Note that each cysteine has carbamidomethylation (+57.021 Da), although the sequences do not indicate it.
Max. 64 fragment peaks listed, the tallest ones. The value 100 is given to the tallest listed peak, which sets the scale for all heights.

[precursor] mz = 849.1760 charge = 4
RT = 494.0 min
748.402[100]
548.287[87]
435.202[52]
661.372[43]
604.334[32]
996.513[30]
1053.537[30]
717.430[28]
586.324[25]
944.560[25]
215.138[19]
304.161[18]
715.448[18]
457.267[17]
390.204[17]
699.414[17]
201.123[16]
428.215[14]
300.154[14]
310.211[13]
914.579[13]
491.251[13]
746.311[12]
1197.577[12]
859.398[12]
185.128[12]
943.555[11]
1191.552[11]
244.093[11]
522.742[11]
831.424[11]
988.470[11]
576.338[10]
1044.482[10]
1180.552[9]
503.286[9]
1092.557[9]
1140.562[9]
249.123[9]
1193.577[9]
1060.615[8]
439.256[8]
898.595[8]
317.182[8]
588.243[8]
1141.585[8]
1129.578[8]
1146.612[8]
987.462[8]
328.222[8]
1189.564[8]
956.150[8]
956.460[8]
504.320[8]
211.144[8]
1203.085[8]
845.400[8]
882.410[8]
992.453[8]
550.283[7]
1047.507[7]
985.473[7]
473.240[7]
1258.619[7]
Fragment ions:
185.128: b2
201.123: int(SL)
249.123: int(FT)
304.161: y2
435.202: y3
548.287: y4
661.372: y5
748.402: y6
996.513: y8
1053.537: y9
1140.562: y10
1180.552: y11-NH3
1197.577: y11
What it could be:
1. LAEQCGGLQGFLIFRSFGGGTGSGFTSLLMER (highly likely)
PTMs: only the fixed ones | Monoisotopic mass: 3392.6646 Da | Neutral mass: 3392.675 Da | Residues whose order the peaks leave open: L1-A2, E3-T21, F25-T26, E31-R32

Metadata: Taxonomy: Homo sapiens. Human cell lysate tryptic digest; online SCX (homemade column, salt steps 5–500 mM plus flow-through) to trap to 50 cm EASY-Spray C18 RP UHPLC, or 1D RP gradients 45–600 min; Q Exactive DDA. Recorded for this sample: material: cell lysate tryptic digest; method: 1D RP UHPLC-MS/MS, 600 min gradient. Digestion was done with trypsin. Peptides were fragmented with HCD.